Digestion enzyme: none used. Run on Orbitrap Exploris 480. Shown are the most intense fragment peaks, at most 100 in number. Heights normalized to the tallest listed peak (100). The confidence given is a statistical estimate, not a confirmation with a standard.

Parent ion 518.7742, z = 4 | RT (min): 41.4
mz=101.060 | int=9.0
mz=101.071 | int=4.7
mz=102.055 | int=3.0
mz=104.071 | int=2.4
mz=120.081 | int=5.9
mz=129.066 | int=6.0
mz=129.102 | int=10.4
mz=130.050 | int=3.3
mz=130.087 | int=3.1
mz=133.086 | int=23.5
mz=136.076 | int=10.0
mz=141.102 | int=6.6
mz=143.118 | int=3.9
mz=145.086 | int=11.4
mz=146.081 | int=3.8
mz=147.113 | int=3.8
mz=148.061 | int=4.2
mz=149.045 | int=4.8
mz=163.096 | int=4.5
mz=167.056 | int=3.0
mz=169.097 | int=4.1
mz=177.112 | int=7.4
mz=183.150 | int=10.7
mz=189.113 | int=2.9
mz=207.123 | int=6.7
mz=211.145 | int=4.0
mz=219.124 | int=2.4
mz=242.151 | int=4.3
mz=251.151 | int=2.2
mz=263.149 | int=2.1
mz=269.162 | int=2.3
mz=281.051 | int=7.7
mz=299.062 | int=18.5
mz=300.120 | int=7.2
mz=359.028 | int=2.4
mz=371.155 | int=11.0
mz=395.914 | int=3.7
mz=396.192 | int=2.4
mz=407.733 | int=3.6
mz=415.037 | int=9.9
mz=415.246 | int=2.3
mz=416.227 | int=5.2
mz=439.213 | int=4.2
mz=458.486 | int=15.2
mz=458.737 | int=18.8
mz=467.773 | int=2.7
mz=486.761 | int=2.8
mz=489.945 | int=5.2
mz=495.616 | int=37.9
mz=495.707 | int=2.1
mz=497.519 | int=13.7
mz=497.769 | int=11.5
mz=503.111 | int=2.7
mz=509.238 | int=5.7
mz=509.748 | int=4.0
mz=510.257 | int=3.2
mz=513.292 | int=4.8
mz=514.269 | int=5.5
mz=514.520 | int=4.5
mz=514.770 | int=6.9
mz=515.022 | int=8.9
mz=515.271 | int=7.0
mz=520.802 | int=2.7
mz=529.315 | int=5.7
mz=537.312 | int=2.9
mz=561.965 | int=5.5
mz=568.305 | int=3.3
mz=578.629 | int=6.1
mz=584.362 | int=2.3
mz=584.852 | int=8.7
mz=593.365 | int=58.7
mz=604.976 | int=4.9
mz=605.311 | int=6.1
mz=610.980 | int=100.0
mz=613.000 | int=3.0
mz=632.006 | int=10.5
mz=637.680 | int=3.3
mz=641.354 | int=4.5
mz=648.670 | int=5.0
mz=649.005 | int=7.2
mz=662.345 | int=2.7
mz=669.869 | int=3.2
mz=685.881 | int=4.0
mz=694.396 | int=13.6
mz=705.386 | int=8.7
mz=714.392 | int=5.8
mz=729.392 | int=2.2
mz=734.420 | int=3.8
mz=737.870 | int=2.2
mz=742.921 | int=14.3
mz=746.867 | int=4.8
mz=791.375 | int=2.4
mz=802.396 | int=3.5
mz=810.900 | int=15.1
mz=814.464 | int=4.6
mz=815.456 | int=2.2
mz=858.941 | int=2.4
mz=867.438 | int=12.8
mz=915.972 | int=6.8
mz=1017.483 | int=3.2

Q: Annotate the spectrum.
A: {"y(15) 3+": 610.980, "y(15) 4+ M+1": 458.737, "y(15) 4+": 458.486, "y(13) 2+": 810.900, "y(14) 2+": 867.438, "Y immonium": 136.076, "precursor-NH3 4+ M+2": 515.022, "y(16) 3+ M+1": 649.005, "precursor-NH3 4+ M+3": 515.271, "precursor-NH3 4+ M+1": 514.770, "y(15) 2+": 915.972, "y(14) 3+": 578.629, "b(2)": 129.066, "y(8) 2+": 509.238, "precursor-H2O 4+": 514.269, "y(16) 3+": 648.670, "y(12) 2+": 746.867, "a(2)": 101.071, "b(12) 2+": 641.354, "precursor-NH3 4+": 514.520, "b(3)": 242.151, "y(1)": 148.061, "y(13)-NH3 2+": 802.396, "y(1)-H2O": 130.050, "y(8)": 1017.483, "E immonium": 102.055, "y(16) 4+": 486.761, "y(5)": 662.345, "y(6) 2+": 396.192, "y(6)": 791.375, "y(14)-NH3 2+": 858.941, "y(12)-H2O 2+": 737.870}

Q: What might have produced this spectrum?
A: AGLPLQVRGYPEEKKEEE
Match confidence: very strong